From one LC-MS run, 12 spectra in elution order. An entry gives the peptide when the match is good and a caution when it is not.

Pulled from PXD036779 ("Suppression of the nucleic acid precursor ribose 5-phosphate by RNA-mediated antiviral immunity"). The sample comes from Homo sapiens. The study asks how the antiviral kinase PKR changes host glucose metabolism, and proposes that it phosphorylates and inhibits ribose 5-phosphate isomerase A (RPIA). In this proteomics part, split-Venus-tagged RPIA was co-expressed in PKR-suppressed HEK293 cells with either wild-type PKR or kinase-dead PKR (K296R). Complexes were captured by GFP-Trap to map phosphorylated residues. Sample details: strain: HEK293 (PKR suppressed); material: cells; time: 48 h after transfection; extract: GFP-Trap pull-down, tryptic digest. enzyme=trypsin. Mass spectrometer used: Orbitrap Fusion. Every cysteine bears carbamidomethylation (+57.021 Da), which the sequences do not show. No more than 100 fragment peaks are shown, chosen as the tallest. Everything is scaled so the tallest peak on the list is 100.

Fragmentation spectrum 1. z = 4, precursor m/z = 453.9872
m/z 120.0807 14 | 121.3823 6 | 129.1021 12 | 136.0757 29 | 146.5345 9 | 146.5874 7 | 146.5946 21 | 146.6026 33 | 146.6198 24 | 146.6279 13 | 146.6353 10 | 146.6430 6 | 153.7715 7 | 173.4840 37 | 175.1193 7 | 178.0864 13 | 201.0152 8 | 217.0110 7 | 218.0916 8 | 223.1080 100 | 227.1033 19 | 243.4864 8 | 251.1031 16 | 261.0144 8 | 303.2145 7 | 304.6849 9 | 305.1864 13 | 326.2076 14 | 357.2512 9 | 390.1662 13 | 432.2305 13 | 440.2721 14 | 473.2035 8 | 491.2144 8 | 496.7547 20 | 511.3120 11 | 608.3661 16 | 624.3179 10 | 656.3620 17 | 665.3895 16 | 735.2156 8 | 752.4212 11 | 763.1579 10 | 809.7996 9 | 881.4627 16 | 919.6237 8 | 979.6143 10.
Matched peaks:
136.0757	immonium Y
496.7547	y9-NH3++
881.4627	y8
665.3895	y6
608.3661	y5
440.2721	y3
390.1662	int(PEY)
432.2305	y8-H2O++
129.1021	y1-H2O
752.4212	y7
511.3120	y4
304.6849	y5++
491.2144	int(PEYT)
303.2145	y2
Match: LPEYTVTQESGPAHRK
Posterior probability: 0.90
Other contenders: none close
Chemical formula: C79H125N23O26 | Cleavages seen: 7 of 15 | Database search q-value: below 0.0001 | Protein's organism: Homo sapiens | Stretches of unproven order: L1-Q8, R15-K16

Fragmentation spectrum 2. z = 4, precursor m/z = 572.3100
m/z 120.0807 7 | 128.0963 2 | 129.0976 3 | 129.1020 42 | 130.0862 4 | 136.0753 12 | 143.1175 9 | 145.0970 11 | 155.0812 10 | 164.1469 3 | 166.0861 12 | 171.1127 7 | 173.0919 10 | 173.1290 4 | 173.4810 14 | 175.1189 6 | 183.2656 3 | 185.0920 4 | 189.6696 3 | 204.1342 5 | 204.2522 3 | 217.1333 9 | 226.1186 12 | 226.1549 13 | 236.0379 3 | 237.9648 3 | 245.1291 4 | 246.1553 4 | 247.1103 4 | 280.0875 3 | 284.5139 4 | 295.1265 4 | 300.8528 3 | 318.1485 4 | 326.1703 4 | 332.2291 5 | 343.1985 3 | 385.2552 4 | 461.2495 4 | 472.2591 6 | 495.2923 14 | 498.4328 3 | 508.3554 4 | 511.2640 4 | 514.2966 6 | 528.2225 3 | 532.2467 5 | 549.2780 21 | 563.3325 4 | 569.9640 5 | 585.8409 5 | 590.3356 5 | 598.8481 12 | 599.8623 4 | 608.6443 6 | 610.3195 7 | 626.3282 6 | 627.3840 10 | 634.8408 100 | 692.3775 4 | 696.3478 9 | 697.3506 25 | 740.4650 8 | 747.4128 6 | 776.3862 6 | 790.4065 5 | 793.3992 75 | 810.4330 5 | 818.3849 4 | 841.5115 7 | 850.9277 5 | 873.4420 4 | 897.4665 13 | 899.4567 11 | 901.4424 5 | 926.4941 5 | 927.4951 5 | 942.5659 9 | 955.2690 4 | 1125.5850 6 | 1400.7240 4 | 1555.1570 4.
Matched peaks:
634.8408	b11++
793.3992	y6
549.2780	y4
136.0753	immonium Y
696.3478	y5
120.0807	immonium F
626.3282	b11-NH3++
175.1189	y1
472.2591	b8++
747.4128	b13++
532.2467	y4-NH3
511.2640	b5
461.2495	y7++
326.1703	int(PLD)
Match: RGEPAIYRPLDPKPFPNYR
Posterior probability: 0.90
Other contenders: none close
Chemical formula: C106H160N30O27 | Cleavages seen: 8 of 18 | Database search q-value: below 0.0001 | Protein's organism: Homo sapiens | Stretches of unproven order: R1-A5, I6-R8, P9-D11, P16-Y18
Likely also present: ATAVM[Oxidation]PDGQFKDISLSDYKGK, charge 4, m/z 572.54; its peaks: b2 173.0919, y2 204.1342, y3 332.2291, b4 343.1985, y4 495.2923, y5 610.3195, y6 697.3506, y7 810.4330, y8 897.4665, y10 1125.5850

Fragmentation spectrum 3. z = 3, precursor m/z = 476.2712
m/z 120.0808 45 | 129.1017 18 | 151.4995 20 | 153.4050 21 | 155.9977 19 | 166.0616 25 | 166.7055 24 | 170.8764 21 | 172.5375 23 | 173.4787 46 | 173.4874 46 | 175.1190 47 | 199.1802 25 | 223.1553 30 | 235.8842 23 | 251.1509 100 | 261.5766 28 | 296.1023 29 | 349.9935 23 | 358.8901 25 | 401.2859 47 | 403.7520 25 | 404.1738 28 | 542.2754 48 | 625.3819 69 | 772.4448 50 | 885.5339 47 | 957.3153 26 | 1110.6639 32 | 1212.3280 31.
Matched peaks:
251.1509	b2
625.3819	y5
772.4448	y6
542.2754	b4
401.2859	y3
885.5339	y7
175.1190	y1
120.0808	immonium F
223.1553	a2
Match: LHQYIFSHILR
Posterior probability: 0.99
Other contenders: none close
Chemical formula: C68H103N19O15 | Cleavages seen: 6 of 10 | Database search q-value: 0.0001 | Protein's organism: Homo sapiens | Stretches of unproven order: L1-H2, Q3-Y4, S7-H8

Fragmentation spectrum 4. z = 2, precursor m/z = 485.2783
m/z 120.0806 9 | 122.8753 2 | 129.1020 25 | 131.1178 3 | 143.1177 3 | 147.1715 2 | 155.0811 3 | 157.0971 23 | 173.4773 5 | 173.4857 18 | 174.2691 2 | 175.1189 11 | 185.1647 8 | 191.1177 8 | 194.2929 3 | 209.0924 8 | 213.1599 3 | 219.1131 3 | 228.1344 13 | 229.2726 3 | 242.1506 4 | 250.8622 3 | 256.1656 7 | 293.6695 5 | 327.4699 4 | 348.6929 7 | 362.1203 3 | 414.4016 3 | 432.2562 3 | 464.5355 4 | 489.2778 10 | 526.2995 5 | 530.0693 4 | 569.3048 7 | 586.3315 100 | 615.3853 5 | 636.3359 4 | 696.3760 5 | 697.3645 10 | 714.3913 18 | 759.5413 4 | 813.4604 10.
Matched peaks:
586.3315	y5
129.1020	a2
157.0971	b2
228.1344	int(GGL)
175.1189	y1
813.4604	y8
489.2778	y4
569.3048	y5-NH3
293.6695	y5++
155.0811	int(GP)
Match: VGGLGPKADR
Posterior probability: 0.90
Other contenders: none close
Chemical formula: C41H72N14O13 | Cleavages seen: 4 of 9 | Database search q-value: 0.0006 | Protein's organism: Homo sapiens | Stretches of unproven order: V1-G2, G3-G5, K7-D9

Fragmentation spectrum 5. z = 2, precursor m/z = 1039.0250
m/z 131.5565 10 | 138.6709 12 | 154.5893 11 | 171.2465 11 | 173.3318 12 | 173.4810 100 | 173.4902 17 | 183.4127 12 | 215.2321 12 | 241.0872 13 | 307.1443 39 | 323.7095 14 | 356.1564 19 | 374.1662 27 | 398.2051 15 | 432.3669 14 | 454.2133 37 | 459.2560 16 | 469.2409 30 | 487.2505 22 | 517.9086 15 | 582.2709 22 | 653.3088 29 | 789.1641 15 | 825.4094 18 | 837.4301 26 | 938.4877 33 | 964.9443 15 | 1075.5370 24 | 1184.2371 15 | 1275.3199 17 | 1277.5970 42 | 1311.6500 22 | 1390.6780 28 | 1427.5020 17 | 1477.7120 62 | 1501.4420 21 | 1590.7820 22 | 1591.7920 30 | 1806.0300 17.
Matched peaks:
1477.7120	y13
1277.5970	y11
307.1443	y2
454.2133	y3
469.2409	b5-H2O
653.3088	y5
1390.6780	y12
374.1662	int(SNTA)
837.4301	y7
1075.5370	y9
487.2505	b5
1311.6500	b13
582.2709	y4
459.2560	a5
398.2051	b4-H2O
Match: ISNTAISISDHTALAQFCK
Posterior probability: 0.99
Other contenders: none close
Chemical formula: C89H145N25O30S | Cleavages seen: 11 of 18 | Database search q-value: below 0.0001 | Protein's organism: Homo sapiens | Stretches of unproven order: I1-A5, S9-D10, H11-T12, C18-K19

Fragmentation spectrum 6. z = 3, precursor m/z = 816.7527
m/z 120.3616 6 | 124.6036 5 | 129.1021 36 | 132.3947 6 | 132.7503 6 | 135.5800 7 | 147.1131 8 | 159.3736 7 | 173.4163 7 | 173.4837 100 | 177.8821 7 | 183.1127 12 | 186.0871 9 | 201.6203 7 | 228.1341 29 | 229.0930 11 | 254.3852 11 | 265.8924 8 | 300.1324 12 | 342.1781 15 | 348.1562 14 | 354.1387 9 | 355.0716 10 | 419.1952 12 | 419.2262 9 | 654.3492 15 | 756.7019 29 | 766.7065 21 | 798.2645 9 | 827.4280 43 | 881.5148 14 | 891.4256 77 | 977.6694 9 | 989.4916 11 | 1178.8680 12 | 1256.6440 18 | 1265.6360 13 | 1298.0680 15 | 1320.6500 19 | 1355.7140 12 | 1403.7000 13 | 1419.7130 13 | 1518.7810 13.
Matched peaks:
891.4256	y7
827.4280	y7-CH4SO
129.1021	y1-H2O
228.1341	b2
1320.6500	y11
1256.6440	y11-CH4SO
342.1781	b3
348.1562	int(AFE)
1419.7130	y12
1518.7810	y13
419.1952	int(AAFE)
300.1324	int(NNA)
1355.7140	y12-CH4SO
147.1131	y1
Match: INNAAFEAVVVTNTIPQEDKM[Oxidation]K
Posterior probability: 0.90
Other contenders: none close
Chemical formula: C106H174N28O36S | Cleavages seen: 7 of 21 | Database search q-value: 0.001 | Protein's organism: Homo sapiens | Stretches of unproven order: I1-N2, A4-V9, T12-I15, P16-M21

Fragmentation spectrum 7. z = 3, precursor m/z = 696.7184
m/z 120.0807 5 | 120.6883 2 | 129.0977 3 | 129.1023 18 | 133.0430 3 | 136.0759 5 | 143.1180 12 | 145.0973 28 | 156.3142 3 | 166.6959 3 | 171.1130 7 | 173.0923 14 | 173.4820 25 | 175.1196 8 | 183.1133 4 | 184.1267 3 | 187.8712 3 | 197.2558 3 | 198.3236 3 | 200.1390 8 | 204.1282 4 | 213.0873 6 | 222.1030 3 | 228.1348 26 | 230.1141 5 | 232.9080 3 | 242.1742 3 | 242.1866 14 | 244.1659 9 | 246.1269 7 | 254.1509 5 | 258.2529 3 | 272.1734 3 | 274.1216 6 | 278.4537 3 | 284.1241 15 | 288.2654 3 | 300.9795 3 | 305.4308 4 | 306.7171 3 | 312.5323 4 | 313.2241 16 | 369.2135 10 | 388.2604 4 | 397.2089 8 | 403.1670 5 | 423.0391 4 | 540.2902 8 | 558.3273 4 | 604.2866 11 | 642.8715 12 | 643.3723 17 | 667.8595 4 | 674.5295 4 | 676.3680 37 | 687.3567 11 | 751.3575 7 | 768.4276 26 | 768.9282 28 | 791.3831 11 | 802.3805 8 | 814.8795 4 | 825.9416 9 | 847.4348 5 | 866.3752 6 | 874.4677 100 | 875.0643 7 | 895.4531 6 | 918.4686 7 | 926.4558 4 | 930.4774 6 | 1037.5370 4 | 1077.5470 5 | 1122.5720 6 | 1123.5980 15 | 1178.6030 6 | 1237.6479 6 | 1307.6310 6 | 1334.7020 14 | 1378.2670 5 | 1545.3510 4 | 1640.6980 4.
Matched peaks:
874.4677	y16++
676.3680	y12++
768.9282	y14++ M+1
228.1348	b3
768.4276	y14++
284.1241	int(PDA)
1334.7020	y12-NH3
143.1180	a2
369.2135	int(PTVA)
825.9416	y15++
200.1390	a3
175.1196	y1
397.2089	int(IPDA)
171.1130	b2
1237.6479	y11-NH3
895.4531	y7-NH3
1037.5370	y9-NH3
667.8595	y12-NH3++
133.0430	immonium C(cam)
Match: LGGIPDALPTVAAPRPVCQR
Posterior probability: 0.90
Other contenders: none close
Chemical formula: C91H154N28O26S | Cleavages seen: 7 of 19 | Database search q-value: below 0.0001 | Protein's organism: Homo sapiens | Stretches of unproven order: L1-G2, A7-L8, P9-Q19

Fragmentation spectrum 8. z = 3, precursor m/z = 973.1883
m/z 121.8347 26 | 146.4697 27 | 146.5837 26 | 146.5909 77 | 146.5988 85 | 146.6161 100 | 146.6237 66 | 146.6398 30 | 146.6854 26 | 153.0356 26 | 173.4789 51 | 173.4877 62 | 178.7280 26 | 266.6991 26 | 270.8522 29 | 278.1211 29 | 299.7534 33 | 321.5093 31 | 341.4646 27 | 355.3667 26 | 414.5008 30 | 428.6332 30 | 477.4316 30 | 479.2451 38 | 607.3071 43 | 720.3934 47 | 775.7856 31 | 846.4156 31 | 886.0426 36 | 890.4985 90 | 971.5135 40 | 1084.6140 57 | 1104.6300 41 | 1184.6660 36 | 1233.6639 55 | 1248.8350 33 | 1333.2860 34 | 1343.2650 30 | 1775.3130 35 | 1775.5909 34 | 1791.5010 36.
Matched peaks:
890.4985	y9
1084.6140	b12
1233.6639	y12
720.3934	y7
607.3071	y6
1104.6300	y11
971.5135	b11
479.2451	y5
Match: SLSGKPSGSLGIVSNNSVETIGLLQSTSGK
Posterior probability: 0.90
Other contenders: none close
Chemical formula: C123H213N35O46 | Cleavages seen: 8 of 29 | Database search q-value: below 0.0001 | Protein's organism: Homo sapiens | Stretches of unproven order: S1-G11, V13-V18, T20-I21, G22-L23, S26-K30

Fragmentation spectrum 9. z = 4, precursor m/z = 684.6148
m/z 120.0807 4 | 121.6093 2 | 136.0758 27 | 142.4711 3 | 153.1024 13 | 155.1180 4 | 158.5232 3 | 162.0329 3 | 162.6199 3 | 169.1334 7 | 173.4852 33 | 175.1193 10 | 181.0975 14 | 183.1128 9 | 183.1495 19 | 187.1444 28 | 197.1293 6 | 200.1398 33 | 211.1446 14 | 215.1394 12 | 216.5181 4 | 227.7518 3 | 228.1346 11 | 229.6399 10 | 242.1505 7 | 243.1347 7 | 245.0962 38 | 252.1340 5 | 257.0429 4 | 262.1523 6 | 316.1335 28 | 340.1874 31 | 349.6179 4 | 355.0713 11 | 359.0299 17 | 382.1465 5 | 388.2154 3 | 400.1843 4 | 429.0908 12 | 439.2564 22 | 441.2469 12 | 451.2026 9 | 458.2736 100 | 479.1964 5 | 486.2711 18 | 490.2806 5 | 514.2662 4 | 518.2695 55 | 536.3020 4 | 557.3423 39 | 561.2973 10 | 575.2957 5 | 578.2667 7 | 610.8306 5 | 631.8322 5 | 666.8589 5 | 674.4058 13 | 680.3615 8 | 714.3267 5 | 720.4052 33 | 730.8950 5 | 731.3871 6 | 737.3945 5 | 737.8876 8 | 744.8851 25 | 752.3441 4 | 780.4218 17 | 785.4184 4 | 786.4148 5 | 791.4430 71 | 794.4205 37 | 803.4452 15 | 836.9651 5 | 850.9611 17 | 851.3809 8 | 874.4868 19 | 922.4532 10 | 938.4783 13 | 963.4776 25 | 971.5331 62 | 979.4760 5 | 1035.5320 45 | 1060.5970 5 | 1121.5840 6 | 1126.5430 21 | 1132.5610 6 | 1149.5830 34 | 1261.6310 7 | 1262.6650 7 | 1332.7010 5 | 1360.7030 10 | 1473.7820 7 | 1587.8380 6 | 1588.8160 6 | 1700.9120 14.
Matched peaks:
458.2736	y4
791.4430	y7
971.5331	y9-CH4SO
518.2695	y9++
1035.5320	y9
557.3423	y5
245.0962	int(PM[Oxidation])
794.4205	b14++
1149.5830	b10
200.1398	a2
720.4052	y6
340.1874	int(PIE)
316.1335	int(PM[Oxidation]A)
136.0758	immonium Y
744.8851	b13++
439.2564	int(PIEV)
183.1495	int(IP-CO)
486.2711	y9-CH4SO++
850.9611	b15++
211.1446	int(IP)
1700.9120	b15
938.4783	y8
441.2469	y4-NH3
215.1394	int(IE-CO)
228.1346	b2
175.1193	y1
229.6399	y4++
680.3615	b12++
851.3809	b7
243.1347	int(IE)
578.2667	int(PM[Oxidation]AYV)
169.1334	int(VP-CO)
1587.8380	b14
1132.5610	b10-NH3
197.1293	int(VP)
262.1523	y2
1121.5840	a10
479.1964	int(PM[Oxidation]AY)
714.3267	b6
382.1465	int(M[Oxidation]AY)
979.4760	b8
575.2957	b10++
785.4184	b14-H2O++
400.1843	b4
Match: NLGDQWHKGIPIEVIPM[Oxidation]AYVPVSR
Posterior probability: 0.60
Other contenders: NLGDQWHKGIIPEVIPM[Oxidation]AYVPVSR 0.40

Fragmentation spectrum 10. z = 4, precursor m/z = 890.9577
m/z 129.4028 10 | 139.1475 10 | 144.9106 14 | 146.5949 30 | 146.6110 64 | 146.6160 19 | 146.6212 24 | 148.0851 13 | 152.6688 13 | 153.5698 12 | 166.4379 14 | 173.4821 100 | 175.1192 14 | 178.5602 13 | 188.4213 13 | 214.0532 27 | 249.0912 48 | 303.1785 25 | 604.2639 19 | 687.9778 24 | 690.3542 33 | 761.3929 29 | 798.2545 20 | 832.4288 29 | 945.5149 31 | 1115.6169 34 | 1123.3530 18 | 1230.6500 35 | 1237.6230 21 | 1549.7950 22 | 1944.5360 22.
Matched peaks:
249.0912	b2
1230.6500	y12
1115.6169	y11
690.3542	y6
945.5149	y9
761.3929	y7
832.4288	y8
303.1785	y2
1549.7950	y15
175.1192	y1
Match: TM[Oxidation]QPLAVLAFHSAAVQCVAFTADGLLAAGSKDQR
Posterior probability: 0.90
Other contenders: none close
Chemical formula: C155H250N44O48S2 | Cleavages seen: 10 of 33 | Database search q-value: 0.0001 | Protein's organism: Homo sapiens | Stretches of unproven order: T1-M2, Q3-A19, F20-A22, G24-L25, G29-D32

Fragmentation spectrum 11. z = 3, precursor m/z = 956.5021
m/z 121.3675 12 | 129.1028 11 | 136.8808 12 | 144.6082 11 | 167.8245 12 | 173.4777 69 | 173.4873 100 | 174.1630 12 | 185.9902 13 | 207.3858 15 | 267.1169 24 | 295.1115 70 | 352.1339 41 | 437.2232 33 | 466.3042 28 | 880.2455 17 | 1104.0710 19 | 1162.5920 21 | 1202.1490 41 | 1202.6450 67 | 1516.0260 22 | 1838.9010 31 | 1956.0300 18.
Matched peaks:
295.1115	b2
1202.6450	y22++ M+1
1202.1490	y22++
352.1339	b3
1838.9010	y16
466.3042	int(PVVVA)
267.1169	a2
1162.5920	y10
1104.0710	y20++
Match: M[Oxidation]FGIPVVVAVNAFKTDTESELDLISR
Posterior probability: 0.60
Other contenders: none close

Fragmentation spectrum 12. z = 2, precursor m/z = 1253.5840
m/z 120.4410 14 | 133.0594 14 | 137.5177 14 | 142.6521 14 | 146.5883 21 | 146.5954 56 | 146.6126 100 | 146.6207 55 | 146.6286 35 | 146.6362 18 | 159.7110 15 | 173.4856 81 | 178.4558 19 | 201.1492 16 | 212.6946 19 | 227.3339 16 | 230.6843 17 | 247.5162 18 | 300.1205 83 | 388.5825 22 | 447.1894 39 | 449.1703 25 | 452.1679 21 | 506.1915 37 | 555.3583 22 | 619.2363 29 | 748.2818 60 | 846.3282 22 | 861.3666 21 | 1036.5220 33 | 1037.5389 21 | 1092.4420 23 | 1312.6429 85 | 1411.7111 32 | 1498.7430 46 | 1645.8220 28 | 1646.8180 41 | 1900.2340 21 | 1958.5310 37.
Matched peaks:
1312.6429	y13
300.1205	b3
748.2818	b7
1498.7430	y15
1646.8180	y16 M+1
447.1894	b4
1036.5220	y11
1411.7111	y14
619.2363	b6
1645.8220	y16
449.1703	int(FGDE)
861.3666	b8
Match: [Acetyl]-ADAFGDELFSVFEGDSTTAAGTKK
Posterior probability: 0.90
Other contenders: none close
Chemical formula: C110H164N26O41 | Cleavages seen: 9 of 23 | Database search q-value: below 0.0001 | Protein's organism: Homo sapiens | Stretches of unproven order: A1-A3, G5-D6, F12-E13, G14-K24